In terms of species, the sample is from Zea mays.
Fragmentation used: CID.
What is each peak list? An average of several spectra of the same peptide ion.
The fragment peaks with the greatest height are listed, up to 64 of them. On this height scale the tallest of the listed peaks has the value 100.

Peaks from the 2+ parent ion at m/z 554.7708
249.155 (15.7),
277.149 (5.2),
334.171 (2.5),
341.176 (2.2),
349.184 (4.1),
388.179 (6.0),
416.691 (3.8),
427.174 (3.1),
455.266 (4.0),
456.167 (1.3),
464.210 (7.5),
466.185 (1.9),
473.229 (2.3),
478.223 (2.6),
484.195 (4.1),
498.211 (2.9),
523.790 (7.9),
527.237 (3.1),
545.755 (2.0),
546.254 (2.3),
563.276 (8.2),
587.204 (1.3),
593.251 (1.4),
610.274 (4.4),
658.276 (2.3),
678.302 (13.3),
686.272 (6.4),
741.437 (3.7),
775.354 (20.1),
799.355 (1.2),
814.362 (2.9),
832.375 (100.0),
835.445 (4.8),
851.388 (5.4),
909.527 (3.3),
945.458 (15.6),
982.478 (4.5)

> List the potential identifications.
YLGPDVDAMK
Probability: 99%

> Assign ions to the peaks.
249.155 a2, 277.149 b2, 334.171 b3, 349.184 y3, 388.179 y7++, 416.691 y8++, 427.174 internal PDVD, 464.210 y4, 473.229 y9++, 498.211 internal PDVDA, 545.755 prec-H2O++, 546.254 prec-H2O++ isotope, 563.276 y5, 678.302 y6, 775.354 y7, 814.362 y8-H2O, 832.375 y8, 945.458 y9

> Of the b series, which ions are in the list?
b2 and b3.

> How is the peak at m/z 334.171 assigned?
Assignment for m/z 334.171: b3, i.e. the first 3 residues (YLG), charge 1+.

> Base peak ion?
The identity of the m/z 832.375 peak is y8: the last 8 residues (GPDVDAMK), charge 1+.

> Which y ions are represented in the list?
y3, y4, y5, y6, y7, y8 and y9.